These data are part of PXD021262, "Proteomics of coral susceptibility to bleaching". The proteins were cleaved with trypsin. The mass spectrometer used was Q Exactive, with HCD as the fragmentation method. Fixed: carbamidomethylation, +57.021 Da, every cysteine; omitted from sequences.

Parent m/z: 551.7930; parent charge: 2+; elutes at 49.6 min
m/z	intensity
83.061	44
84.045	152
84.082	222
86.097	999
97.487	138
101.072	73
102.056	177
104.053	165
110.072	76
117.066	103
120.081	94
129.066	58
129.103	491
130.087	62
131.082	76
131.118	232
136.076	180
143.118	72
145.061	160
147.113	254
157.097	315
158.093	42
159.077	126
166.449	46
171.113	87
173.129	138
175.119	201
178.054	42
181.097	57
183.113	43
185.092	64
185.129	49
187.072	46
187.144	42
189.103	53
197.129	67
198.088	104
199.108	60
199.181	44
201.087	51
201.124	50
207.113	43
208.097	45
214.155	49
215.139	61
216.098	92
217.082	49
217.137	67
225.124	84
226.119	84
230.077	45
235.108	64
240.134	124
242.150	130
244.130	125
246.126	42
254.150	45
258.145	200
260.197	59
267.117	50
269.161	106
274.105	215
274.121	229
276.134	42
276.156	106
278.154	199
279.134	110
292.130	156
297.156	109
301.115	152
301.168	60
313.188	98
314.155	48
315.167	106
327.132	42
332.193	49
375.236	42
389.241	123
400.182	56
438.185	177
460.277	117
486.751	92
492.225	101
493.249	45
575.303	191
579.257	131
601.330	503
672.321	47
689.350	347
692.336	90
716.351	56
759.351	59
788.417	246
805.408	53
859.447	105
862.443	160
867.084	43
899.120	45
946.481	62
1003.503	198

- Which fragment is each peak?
  86.097 = imm. L/I; 129.103 = a2; 689.350 = y6; 157.097 = b2; 147.113 = y1; 788.417 = y7; 84.082 = imm. K-NH3; 258.145 = y2-H2O; 1003.503 = y10; 575.303 = y5; 102.056 = imm. E; 84.045 = imm. E-H2O; 301.115 = NDA internal; 244.130 = b3; 389.241 = y3; 460.277 = y4; 297.156 = b4-H2O; 315.167 = b4; 276.156 = y2; 859.447 = y8; 198.088 = GSA-H2O internal; 216.098 = GSA internal; 226.119 = b3-H2O; 130.087 = y1-NH3; 946.481 = y9; 400.182 = AVND internal; 672.321 = y6-NH3; 493.249 = y10-H2O²⁺

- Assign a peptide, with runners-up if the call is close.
  VGSAVNDALEK - very strong, 99%

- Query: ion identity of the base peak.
  m/z 86.097 represents imm. L/I, namely the immonium ion of leucine or isoleucine.